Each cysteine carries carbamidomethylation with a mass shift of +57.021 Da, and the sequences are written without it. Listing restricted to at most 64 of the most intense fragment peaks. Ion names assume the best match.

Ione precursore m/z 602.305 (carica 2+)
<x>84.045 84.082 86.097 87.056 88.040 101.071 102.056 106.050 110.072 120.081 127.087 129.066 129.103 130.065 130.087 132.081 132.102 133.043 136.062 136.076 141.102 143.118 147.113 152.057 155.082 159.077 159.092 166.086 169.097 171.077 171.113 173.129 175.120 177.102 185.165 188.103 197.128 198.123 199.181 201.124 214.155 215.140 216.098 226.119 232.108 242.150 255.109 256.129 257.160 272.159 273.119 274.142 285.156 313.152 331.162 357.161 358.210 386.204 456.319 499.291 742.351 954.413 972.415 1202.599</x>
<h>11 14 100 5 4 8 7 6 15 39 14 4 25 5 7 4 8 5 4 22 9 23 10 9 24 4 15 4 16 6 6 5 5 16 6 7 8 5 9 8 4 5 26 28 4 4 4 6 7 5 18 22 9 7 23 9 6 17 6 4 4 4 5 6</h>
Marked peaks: 106.05 (y1 +S) | 274.14 (y3 +PA) | 331.16 (y4 +G) | 216.10 (b2 +NT) | 273.12 (b3 +G) | 386.20 (b4 +I) | 499.29 (b5 +I) | 88.04 (y1-H2O) | 159.08 (y2-H2O) | 256.13 (y3-H2O) | 313.15 (y4-H2O) | 255.11 (b3-H2O) | 742.35 (b7-H2O) | 87.06 (a1) | 188.10 (a2) | 358.21 (a4) | 226.12 (int. GPA) | 272.16 (int. TGI) | 86.10 (immonium L/I) | 133.04 (immonium C(cam))
Likeliest peptide: NTGIICTIGPAS
Confidence in the match: 0.99
Mods: only the fixed ones
Theoretical neutral mass: 1202.5965 Da
Explained intensity: 41%
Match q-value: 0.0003
Precursor neutral mass: 1202.595 Da
Peptide ends: one end was not made by the enzyme

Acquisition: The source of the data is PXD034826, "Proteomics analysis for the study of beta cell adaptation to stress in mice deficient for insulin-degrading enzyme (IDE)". Source species: Mus musculus. The digest was prepared with trypsin. The data come from timsTOF. Peaks come from MaxQuant's processed lists, in which most multiply charged fragments are given as 1+.